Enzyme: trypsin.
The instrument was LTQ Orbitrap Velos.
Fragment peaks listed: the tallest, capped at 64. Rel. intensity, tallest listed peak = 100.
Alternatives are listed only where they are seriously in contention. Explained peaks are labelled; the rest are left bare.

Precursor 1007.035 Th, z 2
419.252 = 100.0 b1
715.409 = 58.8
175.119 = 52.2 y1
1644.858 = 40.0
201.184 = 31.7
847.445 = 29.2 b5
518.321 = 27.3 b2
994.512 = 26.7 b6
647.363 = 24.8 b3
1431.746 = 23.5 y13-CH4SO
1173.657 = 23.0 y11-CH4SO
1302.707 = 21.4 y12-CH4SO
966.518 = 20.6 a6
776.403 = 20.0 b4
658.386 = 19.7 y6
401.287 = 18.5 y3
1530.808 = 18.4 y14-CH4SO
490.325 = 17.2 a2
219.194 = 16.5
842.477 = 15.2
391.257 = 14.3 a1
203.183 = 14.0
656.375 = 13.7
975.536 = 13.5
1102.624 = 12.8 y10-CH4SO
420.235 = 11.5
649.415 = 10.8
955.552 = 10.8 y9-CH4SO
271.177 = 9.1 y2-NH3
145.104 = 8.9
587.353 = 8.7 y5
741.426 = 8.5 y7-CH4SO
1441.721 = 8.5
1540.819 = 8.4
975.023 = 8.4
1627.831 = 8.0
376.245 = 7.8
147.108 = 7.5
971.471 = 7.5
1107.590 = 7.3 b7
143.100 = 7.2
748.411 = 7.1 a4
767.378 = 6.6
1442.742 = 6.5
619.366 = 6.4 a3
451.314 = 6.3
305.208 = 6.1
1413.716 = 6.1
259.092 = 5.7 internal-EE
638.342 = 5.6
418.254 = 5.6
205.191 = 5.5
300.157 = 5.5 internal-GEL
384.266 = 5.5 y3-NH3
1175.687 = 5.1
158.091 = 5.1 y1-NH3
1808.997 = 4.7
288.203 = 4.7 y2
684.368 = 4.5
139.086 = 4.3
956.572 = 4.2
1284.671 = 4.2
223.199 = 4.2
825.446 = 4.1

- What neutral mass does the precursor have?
  The calculation (m/z − 1.00728) × 2 returns 2012.055 Da.

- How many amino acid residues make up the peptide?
  The peptide has 15 residues.

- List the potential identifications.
  (+304.21)-NVEEAFLTM(+15.99)AGELIR [almost certain]

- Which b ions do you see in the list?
  b1, b2, b3, b4, b5, b6 and b7.

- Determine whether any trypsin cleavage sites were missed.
  No missed sites.

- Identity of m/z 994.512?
  For m/z 994.512, the assignment is b6: the first 6 residues (NVEEAF), charge 1+.

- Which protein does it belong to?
  Uncharacterized protein (PTTT1_LOCUS51501, A0A8J9SJ86), residues 128 to 142.